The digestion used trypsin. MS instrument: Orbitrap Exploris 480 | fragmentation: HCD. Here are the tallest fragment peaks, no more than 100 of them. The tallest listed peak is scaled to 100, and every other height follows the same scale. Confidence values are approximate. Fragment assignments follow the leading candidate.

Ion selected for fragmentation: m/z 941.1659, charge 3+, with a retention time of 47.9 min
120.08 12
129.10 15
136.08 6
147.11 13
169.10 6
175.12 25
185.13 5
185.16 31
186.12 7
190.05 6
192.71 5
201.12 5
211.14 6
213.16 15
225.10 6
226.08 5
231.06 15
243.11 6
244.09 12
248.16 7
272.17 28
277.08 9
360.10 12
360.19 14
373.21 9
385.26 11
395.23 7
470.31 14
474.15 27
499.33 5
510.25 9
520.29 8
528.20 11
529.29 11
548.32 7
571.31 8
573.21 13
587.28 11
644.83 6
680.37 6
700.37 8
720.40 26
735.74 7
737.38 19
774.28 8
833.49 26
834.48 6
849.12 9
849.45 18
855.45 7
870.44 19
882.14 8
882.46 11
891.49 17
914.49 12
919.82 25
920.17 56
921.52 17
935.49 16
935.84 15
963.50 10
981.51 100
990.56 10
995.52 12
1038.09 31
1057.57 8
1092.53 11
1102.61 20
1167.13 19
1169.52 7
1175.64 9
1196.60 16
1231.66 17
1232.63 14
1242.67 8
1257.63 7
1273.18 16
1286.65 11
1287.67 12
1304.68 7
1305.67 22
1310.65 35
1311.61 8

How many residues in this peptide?
Residue count: 25.

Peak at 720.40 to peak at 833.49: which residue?
They sit 113.09 apart, and that matches leucine or isoleucine (L/I) (residue mass 113.08).

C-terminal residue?
Arginine (R)

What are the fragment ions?
136.08	Imm-Y
175.12	y(1)
185.16	a(2)
213.16	b(2)
360.19	b(3)
470.31	y(4)
520.29	y(9)-H2O^2+
529.29	y(9)^2+
700.37	y(13)^2+
720.40	y(6)
833.49	y(7)
935.49	parent-NH3^3+
1038.09	y(19)^2+
1057.57	y(9)
1102.61	y(20)^2+
1167.13	y(21)^2+
1231.66	y(22)^2+
1286.65	y(12)
1305.67	b(11)-H2O

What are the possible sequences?
LVM[+15.9949]EEEPLRPLVIGGDHSISYPVVR
ID confidence: highly likely
Lower-ranked matches: LVM[+15.9949]EEEPLRPLVLGGDHSISYPVVR (less likely)

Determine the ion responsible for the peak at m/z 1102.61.
The peak at m/z 1102.61 is assigned to y(20)^2+, which represents the last 20 residues (EPLRPLVIGGDHSISYPVVR), charge 2+.

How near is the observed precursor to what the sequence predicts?
Expected m/z 941.1687; deviation -3.0 ppm.